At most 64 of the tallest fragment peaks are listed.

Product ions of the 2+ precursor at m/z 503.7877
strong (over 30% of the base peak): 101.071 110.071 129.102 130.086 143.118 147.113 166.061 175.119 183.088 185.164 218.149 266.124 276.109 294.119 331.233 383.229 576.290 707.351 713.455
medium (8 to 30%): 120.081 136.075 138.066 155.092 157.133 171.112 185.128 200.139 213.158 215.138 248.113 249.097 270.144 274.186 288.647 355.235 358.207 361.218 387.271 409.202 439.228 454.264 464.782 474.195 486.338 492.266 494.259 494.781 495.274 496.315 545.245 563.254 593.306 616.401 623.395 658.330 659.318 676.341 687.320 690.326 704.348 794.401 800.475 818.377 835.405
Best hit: (fo)-HQPTAIIAK
Chance of being right: 90%
Modifications: formylation on the N-terminus | Formula: C45H75N13O13 | Calculated monoisotopic mass: 1005.5607 Da | Share of listed intensity explained: 57% | Bond coverage: 7 of 8 | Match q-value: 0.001 | Protein's organism: Homo sapiens | Measured neutral mass: 1005.561 Da
Assignments:
101.071  imm. Q
110.071  imm. H
129.102  y1-H2O
130.086  y1-NH3
138.066  a1
147.113  y1
157.133  int(AI-CO)
166.061  b1
185.128  int(AI)
200.139  y2-H2O
218.149  y2
266.124  a2
270.144  int(PTA)
276.109  b2-H2O
294.119  b2
331.233  y3
383.229  int(PTAI)
494.781  precursor-H2O 2+
495.274  precursor-NH3 2+
496.315  int(PTAII)
545.245  b5-H2O
563.254  b5
616.401  y6
658.330  b6-H2O
659.318  b6-NH3
676.341  b6
713.455  y7

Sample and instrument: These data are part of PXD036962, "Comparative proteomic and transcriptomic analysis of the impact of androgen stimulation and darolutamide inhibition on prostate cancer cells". Species sampled: Homo sapiens. Experimental condition: strain: VCaP; material: prostate cancer cell line. Proteolysis: trypsin. The mass spectrometer used was Q Exactive Plus, with HCD as the fragmentation method.